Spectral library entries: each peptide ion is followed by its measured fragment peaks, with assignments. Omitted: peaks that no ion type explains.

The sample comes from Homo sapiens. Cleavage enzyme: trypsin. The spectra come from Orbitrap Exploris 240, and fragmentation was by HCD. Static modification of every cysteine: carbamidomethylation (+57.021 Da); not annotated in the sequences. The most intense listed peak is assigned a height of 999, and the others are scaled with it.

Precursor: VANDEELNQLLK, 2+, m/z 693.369
147.112  841 "y1",
171.112  999 "b2",
186.087  151 "internal AN",
202.083  213 "internal ND-28",
230.077  270 "internal ND",
242.152  121 "internal QL",
243.109  198 "internal NQ",
260.197  499 "y2",
301.115  193 "internal AND",
356.191  314 "internal LNQ",
359.120  314 "internal NDE",
373.279  268 "y3",
374.122  133 "internal DEE",
382.166  123 "b4-18",
400.184  137 "b4",
501.343  162 "y4",
615.383  593 "y5",
728.475  631 "y6",
839.502  166 "y7-18",
857.515  851 "y7",
968.536  195 "y8-18",
986.553  472 "y8",
1013.461  150 "b9",
1101.586  635 "y9",
1215.620  614 "y10",
1286.654  332 "y11"
Certainty: firm, 99%